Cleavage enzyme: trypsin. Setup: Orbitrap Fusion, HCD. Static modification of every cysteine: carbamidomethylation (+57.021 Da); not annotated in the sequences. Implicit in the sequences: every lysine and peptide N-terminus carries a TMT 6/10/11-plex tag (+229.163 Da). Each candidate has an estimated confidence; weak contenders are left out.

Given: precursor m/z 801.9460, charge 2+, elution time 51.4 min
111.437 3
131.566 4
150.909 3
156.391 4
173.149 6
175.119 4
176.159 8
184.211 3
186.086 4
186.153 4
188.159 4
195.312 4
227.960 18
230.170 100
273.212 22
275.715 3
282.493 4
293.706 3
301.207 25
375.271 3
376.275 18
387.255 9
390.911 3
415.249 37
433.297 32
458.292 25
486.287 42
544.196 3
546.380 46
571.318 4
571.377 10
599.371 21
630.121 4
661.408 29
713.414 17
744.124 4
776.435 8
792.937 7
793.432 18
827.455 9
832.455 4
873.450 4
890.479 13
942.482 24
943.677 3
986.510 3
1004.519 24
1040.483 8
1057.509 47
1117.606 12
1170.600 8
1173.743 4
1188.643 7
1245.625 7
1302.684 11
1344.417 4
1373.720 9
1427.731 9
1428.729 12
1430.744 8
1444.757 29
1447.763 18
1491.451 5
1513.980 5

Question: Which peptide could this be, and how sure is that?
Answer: ANALNNDDLGK (0.99)

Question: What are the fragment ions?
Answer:
internal-NA 186.09
intact tag 230.17
a1 273.21
b1 301.21
y1 376.28
a2 387.26
b2 415.25
y2 433.30
a3 458.29
b3 486.29
y3 546.38
a4 571.38
b4 599.37
y4 661.41
b5 713.41
y5 776.44
parent-H2O++ 792.94
parent-NH3++ 793.43
b6 827.46
y6-NH3 873.45
y6 890.48
b7 942.48
y7-H2O 986.51
y7 1004.52
b8-NH3 1040.48
b8 1057.51
y8 1117.61
b9 1170.60
y9 1188.64
y10 1302.68

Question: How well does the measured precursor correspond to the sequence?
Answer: The error is -0.3 ppm, given a calculated m/z of 801.9462.

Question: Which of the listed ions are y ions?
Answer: y1, y2, y3, y4, y5, y6, y7, y8, y9 and y10.

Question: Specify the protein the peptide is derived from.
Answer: Spectrin alpha chain (alpha-Spec, P13395), residues 1201 to 1211.

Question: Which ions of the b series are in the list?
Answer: b1, b2, b3, b4, b5, b6, b7, b8 and b9.